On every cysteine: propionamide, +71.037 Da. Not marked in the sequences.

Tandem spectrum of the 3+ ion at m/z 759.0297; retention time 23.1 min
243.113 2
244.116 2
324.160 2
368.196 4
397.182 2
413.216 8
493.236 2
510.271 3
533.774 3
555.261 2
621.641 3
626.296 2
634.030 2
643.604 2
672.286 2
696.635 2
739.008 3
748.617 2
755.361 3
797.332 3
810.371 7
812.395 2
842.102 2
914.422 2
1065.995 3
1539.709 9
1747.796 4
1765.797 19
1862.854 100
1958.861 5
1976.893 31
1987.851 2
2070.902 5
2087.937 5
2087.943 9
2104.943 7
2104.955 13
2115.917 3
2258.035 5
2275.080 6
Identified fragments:
810.37,y8
533.77,y10²⁺ +QK
1539.71,y15
1765.80,y17 +PE
1862.85,y18 +P
1976.89,y19 +N
2104.96,y20 +Q
413.22,b4
510.27,b5 +P
397.18,y8-NH3²⁺
1747.80,y17-H2O
1958.86,y19-H2O
2087.94,y20-NH3
493.24,b5-NH3
Match: AVQNPPEGTAEDQKGGAAYTDR [90%]
Mods: none; Precursor mass error: +7.0 ppm; Bonds covered: 7 of 21; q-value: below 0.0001; Taxon: Homo sapiens; Order taken from the database: A1-V2, P6-E7, G8-D12, Q13-K14, G15-R22

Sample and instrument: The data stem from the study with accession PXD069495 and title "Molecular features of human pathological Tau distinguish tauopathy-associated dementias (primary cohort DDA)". Sample source (organism): Homo sapiens. Sample details: material: cerebral cortex; clinical group: Alzheimer disease; extract: sarkosyl-insoluble fraction. Protease for the digest: trypsin. Mass spectrometer used: timsTOF Pro.